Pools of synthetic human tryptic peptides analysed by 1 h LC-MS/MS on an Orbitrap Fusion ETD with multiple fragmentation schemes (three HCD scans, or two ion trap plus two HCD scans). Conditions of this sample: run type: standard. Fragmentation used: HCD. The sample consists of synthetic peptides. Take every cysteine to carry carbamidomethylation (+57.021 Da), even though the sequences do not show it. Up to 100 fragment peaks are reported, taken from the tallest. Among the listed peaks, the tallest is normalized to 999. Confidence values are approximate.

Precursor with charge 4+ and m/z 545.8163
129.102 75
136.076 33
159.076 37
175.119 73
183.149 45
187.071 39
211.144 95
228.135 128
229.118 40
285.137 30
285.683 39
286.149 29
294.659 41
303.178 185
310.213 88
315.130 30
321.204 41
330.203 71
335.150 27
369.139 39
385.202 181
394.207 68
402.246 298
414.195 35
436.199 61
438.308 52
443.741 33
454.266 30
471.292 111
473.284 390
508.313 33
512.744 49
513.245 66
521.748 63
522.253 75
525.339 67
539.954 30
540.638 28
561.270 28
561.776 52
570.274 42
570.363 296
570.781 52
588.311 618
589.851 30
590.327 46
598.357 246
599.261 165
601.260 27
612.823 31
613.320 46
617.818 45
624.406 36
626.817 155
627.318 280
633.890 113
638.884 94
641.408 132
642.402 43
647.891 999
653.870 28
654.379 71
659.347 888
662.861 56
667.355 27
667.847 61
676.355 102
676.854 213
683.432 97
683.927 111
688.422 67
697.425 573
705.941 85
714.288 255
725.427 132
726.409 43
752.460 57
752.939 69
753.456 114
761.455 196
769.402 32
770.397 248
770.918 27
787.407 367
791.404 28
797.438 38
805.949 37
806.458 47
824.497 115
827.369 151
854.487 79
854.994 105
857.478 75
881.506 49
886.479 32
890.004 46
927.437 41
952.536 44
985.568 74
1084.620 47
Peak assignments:
  175.119 y1 +R
  303.178 y2 +Q
  402.246 y3 +V
  473.284 y4 +A
  588.311 y5 +D
  294.659 y5^2
  659.347 y6 +A
  787.407 y7 +Q
  394.207 y7^2
  886.479 y8 +V
  443.741 y8^2
  805.949 y15^2
  471.292 b4
  570.363 b5 +V
  285.683 b5^2
  321.204 b6^2 +A
  857.478 b8 +ES
  985.568 b9 +K
  598.357 b11^2 +PL
  647.891 b12^2 +V
  697.425 b13^2 +V
  761.455 b14^2 +Q
  854.487 b16^2 +AD
  890.004 b17^2 +A
  286.149 y2-NH3
  769.402 y7-H2O
  385.202 y7-H2O^2
  797.438 y15-NH3^2
  454.266 b4-NH3
  638.884 b12-H2O^2
  688.422 b13-H2O^2
  752.939 b14-NH3^2
  159.076 internal AD-CO
  183.149 internal PL-CO
  187.071 internal AD
  211.144 internal PL
  228.135 internal QV
  310.213 internal PLV
  315.130 internal QAD
  414.195 internal VQAD
  438.308 internal KPLV
  806.458 y15^2 M+1
  854.994 b16^2 M+1
Best hit: KTLQVAESKPLVVQADAVQR
Match probability: 99%
Formula: C95H166N28O30 | Precursor mass error: +1.7 ppm | Bond coverage: 14 of 19 | Precursor neutral mass: 2179.236 Da